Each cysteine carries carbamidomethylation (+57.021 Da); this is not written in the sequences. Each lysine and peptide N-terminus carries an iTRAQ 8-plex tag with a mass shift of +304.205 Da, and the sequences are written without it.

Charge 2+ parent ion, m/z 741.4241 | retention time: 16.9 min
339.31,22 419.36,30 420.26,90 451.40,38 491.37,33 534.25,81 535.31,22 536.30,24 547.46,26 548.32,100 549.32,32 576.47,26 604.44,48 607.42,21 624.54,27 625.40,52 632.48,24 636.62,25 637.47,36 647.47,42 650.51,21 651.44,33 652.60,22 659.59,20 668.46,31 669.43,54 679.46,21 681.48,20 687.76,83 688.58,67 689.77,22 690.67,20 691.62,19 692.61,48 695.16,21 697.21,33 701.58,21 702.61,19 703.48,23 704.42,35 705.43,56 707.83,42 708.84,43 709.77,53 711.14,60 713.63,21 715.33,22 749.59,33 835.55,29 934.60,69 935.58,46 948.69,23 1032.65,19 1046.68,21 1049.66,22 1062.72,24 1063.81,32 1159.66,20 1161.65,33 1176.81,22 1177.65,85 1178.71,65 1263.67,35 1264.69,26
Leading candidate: NDITGEPK - fairly confident, 95%
Modifications: only the fixed ones | Elemental formula: C50[13C]14H108N16[15N]2O21 | Calculated mass: 1480.8347 Da | Precursor mass error: -0.7 ppm | Source protein: NAD(P)H dehydrogenase [quinone] 1 (Nqo1, P05982) | Position in protein: 54-61 | Precursor neutral mass: 1480.834 Da | Residues whose order the peaks leave open: T4-E6
What each peak is: 419.36 -> b1 | 451.40 -> y1 | 534.25 -> b2 | 535.31 -> b2 isotope | 548.32 -> y2 | 549.32 -> y2 isotope | 647.47 -> b3 | 835.55 -> y5 | 934.60 -> b6 | 935.58 -> b6 isotope | 948.69 -> y6 | 1046.68 -> y7-NH3 | 1063.81 -> y7

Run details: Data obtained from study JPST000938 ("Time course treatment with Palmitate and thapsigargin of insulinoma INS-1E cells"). Source species: Rattus rattus. Sample conditions: material: INS-1E insulinoma cells; strain: INS-1E. Cleaved with trypsin. Instrument and fragmentation method: LTQ Orbitrap Velos, CID. Fragment tolerance: 0.5 m/z.